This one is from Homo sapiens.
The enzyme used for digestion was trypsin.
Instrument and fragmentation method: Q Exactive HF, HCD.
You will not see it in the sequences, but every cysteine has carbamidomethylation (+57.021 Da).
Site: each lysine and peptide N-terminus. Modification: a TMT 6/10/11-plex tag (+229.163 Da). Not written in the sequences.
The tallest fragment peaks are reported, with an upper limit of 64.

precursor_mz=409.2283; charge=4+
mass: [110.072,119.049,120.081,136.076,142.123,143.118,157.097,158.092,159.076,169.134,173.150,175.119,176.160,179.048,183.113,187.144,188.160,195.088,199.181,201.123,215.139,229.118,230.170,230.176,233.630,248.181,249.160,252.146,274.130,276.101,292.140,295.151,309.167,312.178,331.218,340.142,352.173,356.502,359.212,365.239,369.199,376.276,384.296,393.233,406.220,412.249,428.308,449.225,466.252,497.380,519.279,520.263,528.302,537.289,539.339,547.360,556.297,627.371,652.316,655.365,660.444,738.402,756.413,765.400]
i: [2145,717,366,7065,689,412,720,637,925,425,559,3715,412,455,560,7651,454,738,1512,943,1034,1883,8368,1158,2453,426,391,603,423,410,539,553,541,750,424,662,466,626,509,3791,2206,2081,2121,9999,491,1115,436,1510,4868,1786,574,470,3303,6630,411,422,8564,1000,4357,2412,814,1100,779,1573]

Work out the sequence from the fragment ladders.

Precursor: m/z 409.2283; charge: 4+; neutral mass: 1632.884 Da.

y ladder as read from the C-terminus, with water plus a proton (19.018) as the base:
y1 175.119: +156.101 = R
y2 312.178: +137.059 = H
y3 369.199: +57.021 = G
y4 466.252: +97.053 = P
y5 537.289: +71.037 = A
y6 652.316: +115.027 = D
y7 765.400: +113.084 = L/I
Interval from the last y ion to the full peptide (MH+): 868.49 = a gap of unknown composition

b ions read from the N-terminal end; the starting point is a proton (1.007):
b1 393.233: +392.226 = Y with the terminal +229.16
b2 556.297: +163.064 = Y
b3 655.365: +99.068 = V
b4 756.413: +101.048 = T

Between the cleavages of b 756.413 and y 765.400, by the precursor mass: 113.09 = L/I

The sequence assigned to this spectrum is YYVTIIDAPGHR, and its computed mass is 1632.883 Da. These steps cannot tell L from I.

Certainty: 99%
Peak assignments:
* 393.23 = b1
* 556.30 = b2
* 230.17 = whole tag
* 187.14 = internal TI-CO
* 136.08 = imm(Y)
* 537.29 = y5
* 466.25 = y4
* 652.32 = y6
* 365.24 = a1
* 175.12 = y1
* 528.30 = a2
* 233.63 = y4++
* 655.37 = b3
* 369.20 = y3
* 110.07 = imm(H)
* 229.12 = internal ID
* 765.40 = y7
* 449.23 = y4-NH3
* 738.40 = b4-H2O
* 215.14 = internal TI
* 627.37 = a3
* 201.12 = internal VT
* 756.41 = b4
* 312.18 = y2
* 195.09 = internal GH
* 158.09 = y1-NH3
* 183.11 = internal VT-H2O
* 295.15 = y2-NH3
* 292.14 = internal PGH
* 520.26 = y5-NH3
* 352.17 = y3-NH3